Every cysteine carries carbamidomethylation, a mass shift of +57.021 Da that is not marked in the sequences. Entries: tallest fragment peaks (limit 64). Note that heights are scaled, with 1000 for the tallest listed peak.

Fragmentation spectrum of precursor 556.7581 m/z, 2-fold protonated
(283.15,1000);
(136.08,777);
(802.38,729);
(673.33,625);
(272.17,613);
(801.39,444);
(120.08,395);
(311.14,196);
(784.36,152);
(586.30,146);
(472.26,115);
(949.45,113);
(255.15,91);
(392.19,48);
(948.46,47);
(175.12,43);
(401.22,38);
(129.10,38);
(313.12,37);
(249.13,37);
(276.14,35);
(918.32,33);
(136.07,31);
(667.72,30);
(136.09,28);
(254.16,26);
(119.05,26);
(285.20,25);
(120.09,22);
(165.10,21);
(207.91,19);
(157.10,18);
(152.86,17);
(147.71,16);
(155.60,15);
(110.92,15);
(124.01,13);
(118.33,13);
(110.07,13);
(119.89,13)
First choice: YFQ(+0.98)SNAEPR
Match confidence: 0.95
Modified residues: deamidation on Q3; Calculated mass: 1111.4934 Da; Precursor mass error: +7.4 ppm; Explained intensity: 83%; Protein's organism: Homo sapiens
Interpreted peaks:
(283.15,1000) "a2";
(136.08,777) "Imm-Y";
(802.38,729) "y7";
(673.33,625) "y6";
(272.17,613) "y2";
(801.39,444) "unknown";
(120.08,395) "Imm-F";
(311.14,196) "b2";
(784.36,152) "y7-H2O";
(586.30,146) "y5";
(472.26,115) "y4";
(949.45,113) "y8";
(255.15,91) "y2-NH3";
(392.19,48) "unknown";
(948.46,47) "unknown";
(175.12,43) "y1";
(401.22,38) "y3";
(129.10,38) "unknown";
(313.12,37) "unknown";
(249.13,37) "unknown";
(276.14,35) "unknown";
(918.32,33) "unknown";
(136.07,31) "unknown";
(667.72,30) "unknown";
(136.09,28) "unknown";
(254.16,26) "y2-H2O";
(119.05,26) "unknown";
(285.20,25) "unknown";
(120.09,22) "unknown";
(165.10,21) "unknown";
(207.91,19) "unknown";
(157.10,18) "unknown";
(152.86,17) "unknown";
(147.71,16) "unknown";
(155.60,15) "unknown";
(110.92,15) "unknown";
(124.01,13) "unknown";
(118.33,13) "unknown";
(110.07,13) "unknown";
(119.89,13) "unknown"

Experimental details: Sample: Homo sapiens. Protease used: trypsin. For these spectra the fragmentation method was HCD.